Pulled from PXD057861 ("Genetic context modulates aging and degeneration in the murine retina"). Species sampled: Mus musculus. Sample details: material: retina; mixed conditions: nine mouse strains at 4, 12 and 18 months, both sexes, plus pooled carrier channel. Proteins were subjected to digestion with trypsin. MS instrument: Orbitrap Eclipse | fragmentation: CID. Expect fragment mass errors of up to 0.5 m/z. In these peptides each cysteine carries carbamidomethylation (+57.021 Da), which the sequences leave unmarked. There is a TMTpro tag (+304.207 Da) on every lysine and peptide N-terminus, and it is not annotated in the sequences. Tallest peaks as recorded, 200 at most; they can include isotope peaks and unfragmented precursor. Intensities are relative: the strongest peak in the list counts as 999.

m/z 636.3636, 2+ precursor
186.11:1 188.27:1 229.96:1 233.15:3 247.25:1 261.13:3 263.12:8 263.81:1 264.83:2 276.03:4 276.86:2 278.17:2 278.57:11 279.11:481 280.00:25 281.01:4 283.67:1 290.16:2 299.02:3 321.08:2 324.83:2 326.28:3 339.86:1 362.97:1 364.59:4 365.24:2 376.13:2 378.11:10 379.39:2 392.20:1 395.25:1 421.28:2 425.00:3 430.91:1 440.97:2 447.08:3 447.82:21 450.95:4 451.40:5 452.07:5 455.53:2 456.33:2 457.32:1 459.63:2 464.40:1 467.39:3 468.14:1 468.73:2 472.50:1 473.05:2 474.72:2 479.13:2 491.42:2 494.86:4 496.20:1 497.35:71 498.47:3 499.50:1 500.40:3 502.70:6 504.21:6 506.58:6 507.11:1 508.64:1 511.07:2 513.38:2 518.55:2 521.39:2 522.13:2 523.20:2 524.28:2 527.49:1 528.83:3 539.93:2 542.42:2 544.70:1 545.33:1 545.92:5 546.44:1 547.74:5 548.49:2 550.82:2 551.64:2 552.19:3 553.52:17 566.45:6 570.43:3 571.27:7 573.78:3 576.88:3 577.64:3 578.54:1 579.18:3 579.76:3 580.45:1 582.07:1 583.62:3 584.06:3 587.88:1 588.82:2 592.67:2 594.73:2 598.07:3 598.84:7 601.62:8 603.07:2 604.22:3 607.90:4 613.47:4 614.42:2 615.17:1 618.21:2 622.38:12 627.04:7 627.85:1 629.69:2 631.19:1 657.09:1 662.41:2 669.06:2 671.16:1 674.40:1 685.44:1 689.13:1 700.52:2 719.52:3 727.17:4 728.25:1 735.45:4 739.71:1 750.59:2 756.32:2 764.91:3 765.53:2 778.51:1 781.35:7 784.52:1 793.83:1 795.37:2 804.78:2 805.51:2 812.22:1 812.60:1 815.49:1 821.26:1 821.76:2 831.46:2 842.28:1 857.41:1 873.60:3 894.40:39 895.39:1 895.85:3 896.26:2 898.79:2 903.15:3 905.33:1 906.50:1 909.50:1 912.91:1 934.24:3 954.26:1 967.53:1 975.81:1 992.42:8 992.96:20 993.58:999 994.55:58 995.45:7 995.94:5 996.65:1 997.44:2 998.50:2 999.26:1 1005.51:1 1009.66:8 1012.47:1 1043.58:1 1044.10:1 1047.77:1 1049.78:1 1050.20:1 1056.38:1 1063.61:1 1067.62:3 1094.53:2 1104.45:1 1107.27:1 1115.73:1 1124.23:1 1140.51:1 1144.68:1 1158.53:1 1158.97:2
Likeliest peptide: FTDLLVPY 85% / something unlisted 15%
Molecular formula: C56[13C]7H95N9[15N]2O16 | Monoisotopic mass: 1270.7134 Da | Backbone bonds with an ion: 2 of 7 | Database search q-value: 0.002 | Neutral mass: 1270.713 Da | Termini: one end was not made by the enzyme
Fragment ions: 279.11 y2, 894.40 b5, 895.39 b5+i, 993.58 b6, 994.55 b6+i